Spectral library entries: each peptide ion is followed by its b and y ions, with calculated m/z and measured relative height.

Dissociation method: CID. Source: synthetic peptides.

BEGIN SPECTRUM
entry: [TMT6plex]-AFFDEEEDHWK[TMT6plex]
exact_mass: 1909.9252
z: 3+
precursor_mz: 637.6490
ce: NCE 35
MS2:
Peak: 301.207 / 3 b1
Peak: 350.211 / 33 y3^2
Peak: 376.276 / 55 y1
Peak: 407.724 / 14 y4^2
Peak: 448.276 / 4 b2
Peak: 536.767 / 14 y6^2
Peak: 562.355 / 100 y2
Peak: 595.344 / 6 b3
Peak: 601.288 / 42 y7^2
Peak: 658.801 / 2 y8^2
Peak: 675.296 / 38 b9^2
Peak: 699.414 / 12 y3
Peak: 710.371 / 49 b4
Peak: 732.336 / 3 y9^2
Peak: 768.336 / 9 b10^2
Peak: 814.441 / 5 y4
Peak: 839.414 / 21 b5
Peak: 943.484 / 2 y5
Peak: 968.456 / 15 b6
Peak: 1097.499 / 13 b7
Peak: 1212.526 / 37 b8
Peak: 1349.585 / 2 b9
END SPECTRUM

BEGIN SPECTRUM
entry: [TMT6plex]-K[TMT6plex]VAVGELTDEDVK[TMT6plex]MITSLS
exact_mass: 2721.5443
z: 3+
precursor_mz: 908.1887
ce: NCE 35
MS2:
Peak: 343.752 / 4 b2^2
Peak: 379.270 / 8 b3^2
Peak: 428.805 / 12 b4^2
Peak: 457.315 / 4 b5^2
Peak: 521.837 / 38 b6^2
Peak: 578.379 / 38 b7^2
Peak: 587.428 / 8 b1
Peak: 628.903 / 21 b8^2
Peak: 651.338 / 4 y6
Peak: 676.371 / 4 y10^2
Peak: 686.497 / 100 b2
Peak: 733.884 / 4 y11^2
Peak: 750.937 / 25 b10^2
Peak: 757.534 / 12 b3
Peak: 784.408 / 4 y12^2
Peak: 808.451 / 62 b11^2
Peak: 840.950 / 12 y13^2
Peak: 856.602 / 21 b4
Peak: 857.985 / 58 b12^2
Peak: 1008.596 / 21 y7
Peak: 1036.614 / 88 b13^2
Peak: 1042.666 / 8 b6
Peak: 1102.134 / 58 b14^2
Peak: 1107.665 / 17 y8
Peak: 1155.750 / 8 b7
Peak: 1158.676 / 88 b15^2
Peak: 1209.200 / 29 b16^2
Peak: 1222.691 / 12 y9
Peak: 1252.716 / 17 b17^2
Peak: 1351.734 / 8 y10
Peak: 1371.825 / 4 b9
Peak: 1466.761 / 4 y11
Peak: 1567.809 / 4 y12
END SPECTRUM

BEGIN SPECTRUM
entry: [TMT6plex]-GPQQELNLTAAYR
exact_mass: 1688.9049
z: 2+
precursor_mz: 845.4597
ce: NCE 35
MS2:
Peak: 287.192 / 17 b1
Peak: 338.182 / 8 y2
Peak: 384.244 / 5 b2
Peak: 409.219 / 9 y3
Peak: 480.257 / 15 y4
Peak: 512.303 / 32 b3
Peak: 581.304 / 28 y5
Peak: 640.362 / 45 b4
Peak: 694.388 / 26 y6
Peak: 702.367 / 13 y12^2
Peak: 769.404 / 100 b5
Peak: 808.431 / 37 y7
Peak: 882.488 / 54 b6
Peak: 921.515 / 80 y8
Peak: 996.531 / 71 b7
Peak: 1050.558 / 55 y9
Peak: 1109.615 / 52 b8
Peak: 1178.616 / 35 y10
Peak: 1210.663 / 33 b9
Peak: 1281.700 / 28 b10
Peak: 1306.675 / 7 y11
Peak: 1352.737 / 41 b11
Peak: 1403.728 / 55 y12
Peak: 1515.800 / 29 b12
END SPECTRUM

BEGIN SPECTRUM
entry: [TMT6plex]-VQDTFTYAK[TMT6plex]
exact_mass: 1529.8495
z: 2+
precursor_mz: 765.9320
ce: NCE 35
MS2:
Peak: 329.239 / 15 b1
Peak: 376.276 / 19 y1
Peak: 429.750 / 2 y5^2
Peak: 447.313 / 17 y2
Peak: 457.297 / 12 b2
Peak: 572.324 / 93 b3
Peak: 610.376 / 16 y3
Peak: 673.372 / 10 b4
Peak: 711.424 / 19 y4
Peak: 820.440 / 11 b5
Peak: 858.492 / 16 y5
Peak: 921.488 / 10 b6
Peak: 959.540 / 100 y6
Peak: 1074.567 / 19 y7
Peak: 1084.551 / 11 b7
Peak: 1155.588 / 16 b8
Peak: 1202.625 / 34 y8
END SPECTRUM

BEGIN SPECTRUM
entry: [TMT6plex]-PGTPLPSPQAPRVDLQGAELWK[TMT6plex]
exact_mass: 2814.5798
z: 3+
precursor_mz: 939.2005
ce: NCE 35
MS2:
Peak: 376.276 / 16 y1
Peak: 384.244 / 7 b2
Peak: 485.292 / 26 b3
Peak: 530.803 / 1 y7^2
Peak: 562.355 / 14 y2
Peak: 587.345 / 2 y8^2
Peak: 675.439 / 21 y3
Peak: 694.393 / 3 y10^2
Peak: 695.429 / 21 b5
Peak: 714.912 / 7 b12^2
Peak: 764.446 / 6 b13^2
Peak: 772.443 / 2 y11^2
Peak: 792.482 / 1 b6
Peak: 804.482 / 7 y4
Peak: 820.970 / 21 y12^2
Peak: 821.959 / 100 b14^2
Peak: 856.488 / 10 y13^2
Peak: 875.519 / 28 y5
Peak: 878.501 / 8 b15^2
Peak: 879.514 / 11 b7
Peak: 920.518 / 17 y14^2
Peak: 932.540 / 7 y6
Peak: 969.044 / 14 y15^2
Peak: 971.041 / 6 b17^2
Peak: 976.567 / 2 b8
Peak: 1006.560 / 9 b18^2
Peak: 1012.560 / 2 y16^2
Peak: 1061.086 / 78 y17^2
Peak: 1071.081 / 16 b19^2
Peak: 1104.625 / 5 b9
Peak: 1117.628 / 7 y18^2
Peak: 1127.623 / 16 b20^2
Peak: 1166.155 / 70 y19^2
Peak: 1173.683 / 54 y8
Peak: 1175.662 / 13 b10
Peak: 1216.679 / 11 y20^2
Peak: 1220.663 / 16 b21^2
Peak: 1245.189 / 13 y21^2
Peak: 1272.715 / 2 b11
Peak: 1288.710 / 5 y9
Peak: 1387.778 / 4 y10
Peak: 1640.932 / 1 y12
Peak: 1642.911 / 3 b14
Peak: 1937.081 / 2 y15
END SPECTRUM

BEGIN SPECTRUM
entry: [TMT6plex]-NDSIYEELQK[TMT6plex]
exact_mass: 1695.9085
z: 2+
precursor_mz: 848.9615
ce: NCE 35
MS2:
Peak: 344.213 / 15 b1
Peak: 376.276 / 31 y1
Peak: 459.240 / 96 b2
Peak: 504.334 / 23 y2
Peak: 546.272 / 28 b3
Peak: 576.329 / 1 y7^2
Peak: 617.418 / 46 y3
Peak: 619.845 / 6 y8^2
Peak: 659.356 / 36 b4
Peak: 746.461 / 46 y4
Peak: 822.419 / 19 b5
Peak: 875.504 / 21 y5
Peak: 951.462 / 38 b6
Peak: 1038.567 / 61 y6
Peak: 1080.505 / 36 b7
Peak: 1151.651 / 18 y7
Peak: 1193.589 / 26 b8
Peak: 1238.683 / 100 y8
Peak: 1321.647 / 24 b9
Peak: 1353.710 / 12 y9
END SPECTRUM

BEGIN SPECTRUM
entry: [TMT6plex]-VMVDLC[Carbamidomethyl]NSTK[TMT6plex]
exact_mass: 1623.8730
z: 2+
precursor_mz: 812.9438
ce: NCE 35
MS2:
Peak: 329.239 / 25 b1
Peak: 376.276 / 18 y1
Peak: 460.279 / 35 b2
Peak: 477.323 / 10 y2
Peak: 559.348 / 23 b3
Peak: 564.355 / 9 y3
Peak: 674.374 / 100 b4
Peak: 678.398 / 18 y4
Peak: 787.459 / 17 b5
Peak: 838.429 / 23 y5
Peak: 947.489 / 8 b6
Peak: 951.513 / 86 y6
Peak: 1061.532 / 9 b7
Peak: 1066.540 / 46 y7
Peak: 1148.564 / 6 b8
Peak: 1165.608 / 20 y8
Peak: 1249.612 / 7 b9
Peak: 1296.649 / 40 y9
END SPECTRUM

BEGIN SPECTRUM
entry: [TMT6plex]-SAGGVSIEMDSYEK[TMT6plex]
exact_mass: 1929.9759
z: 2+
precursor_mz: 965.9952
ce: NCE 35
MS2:
Peak: 317.202 / 4 b1
Peak: 376.276 / 20 y1
Peak: 388.239 / 7 b2
Peak: 445.261 / 7 b3
Peak: 502.282 / 18 b4
Peak: 505.318 / 8 y2
Peak: 601.351 / 21 b5
Peak: 668.382 / 8 y3
Peak: 688.383 / 19 b6
Peak: 755.414 / 100 y4
Peak: 772.379 / 1 y12^2
Peak: 801.467 / 14 b7
Peak: 870.441 / 14 y5
Peak: 930.509 / 27 b8
Peak: 1001.481 / 23 y6
Peak: 1061.550 / 10 b9
Peak: 1130.524 / 25 y7
Peak: 1176.577 / 74 b10
Peak: 1243.608 / 12 y8
Peak: 1263.609 / 5 b11
Peak: 1330.640 / 31 y9
Peak: 1426.672 / 5 b12
Peak: 1429.708 / 5 y10
Peak: 1486.730 / 5 y11
Peak: 1543.751 / 12 y12
Peak: 1555.715 / 13 b13
Peak: 1614.788 / 8 y13
END SPECTRUM

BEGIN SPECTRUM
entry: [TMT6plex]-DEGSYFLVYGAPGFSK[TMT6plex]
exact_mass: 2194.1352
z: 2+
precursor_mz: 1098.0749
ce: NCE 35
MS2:
Peak: 345.197 / 4 b1
Peak: 376.276 / 4 y1
Peak: 463.308 / 8 y2
Peak: 474.240 / 5 b2
Peak: 531.261 / 2 b3
Peak: 610.376 / 5 y3
Peak: 618.293 / 7 b4
Peak: 667.398 / 4 y4
Peak: 764.450 / 100 y5
Peak: 781.357 / 17 b5
Peak: 835.488 / 13 y6
Peak: 892.509 / 42 y7
Peak: 928.425 / 37 b6
Peak: 1041.509 / 52 b7
Peak: 1055.572 / 64 y8
Peak: 1140.578 / 58 b8
Peak: 1154.641 / 23 y9
Peak: 1267.725 / 14 y10
Peak: 1303.641 / 26 b9
Peak: 1360.662 / 19 b10
Peak: 1414.793 / 11 y11
Peak: 1431.699 / 37 b11
Peak: 1577.857 / 3 y12
Peak: 1664.889 / 1 y13
Peak: 1721.910 / 4 y14
Peak: 1732.842 / 1 b14
Peak: 1850.953 / 2 y15
END SPECTRUM

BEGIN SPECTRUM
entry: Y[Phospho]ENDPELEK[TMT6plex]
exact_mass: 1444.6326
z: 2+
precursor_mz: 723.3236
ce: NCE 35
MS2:
Peak: 373.080 / 26 b2
Peak: 374.226 / 6 y4^2
Peak: 376.276 / 70 y1
Peak: 422.753 / 20 y5^2
Peak: 480.266 / 5 y6^2
Peak: 487.122 / 14 b3
Peak: 505.318 / 62 y2
Peak: 537.287 / 19 y7^2
Peak: 602.149 / 56 b4
Peak: 618.402 / 22 y3
Peak: 699.202 / 17 b5
Peak: 747.445 / 11 y4
Peak: 828.245 / 13 b6
Peak: 844.498 / 100 y5
Peak: 941.329 / 25 b7
Peak: 959.525 / 16 y6
Peak: 1070.371 / 34 b8
Peak: 1073.568 / 19 y7
Peak: 1202.610 / 11 y8
END SPECTRUM

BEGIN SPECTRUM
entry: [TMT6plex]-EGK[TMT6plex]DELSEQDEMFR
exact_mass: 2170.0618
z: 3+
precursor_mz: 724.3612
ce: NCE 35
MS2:
Peak: 322.187 / 1 y2
Peak: 359.213 / 5 b1
Peak: 387.250 / 2 b3^2
Peak: 416.234 / 2 b2
Peak: 444.763 / 48 b4^2
Peak: 453.228 / 9 y3
Peak: 509.284 / 29 b5^2
Peak: 565.827 / 12 b6^2
Peak: 577.761 / 1 y9^2
Peak: 582.270 / 45 y4
Peak: 609.343 / 9 b7^2
Peak: 642.282 / 1 y10^2
Peak: 673.864 / 24 b8^2
Peak: 697.297 / 7 y5
Peak: 699.796 / 1 y11^2
Peak: 737.893 / 10 b9^2
Peak: 773.492 / 2 b3
Peak: 795.407 / 100 b10^2
Peak: 825.356 / 8 y6
Peak: 859.928 / 28 b11^2
Peak: 878.425 / 2 y12^2
Peak: 888.519 / 5 b4
Peak: 906.935 / 22 y13^2
Peak: 925.448 / 19 b12^2
Peak: 954.399 / 4 y7
Peak: 998.982 / 28 b13^2
Peak: 1041.431 / 8 y8
Peak: 1154.515 / 7 y9
Peak: 1283.557 / 14 y10
Peak: 1398.584 / 2 y11
END SPECTRUM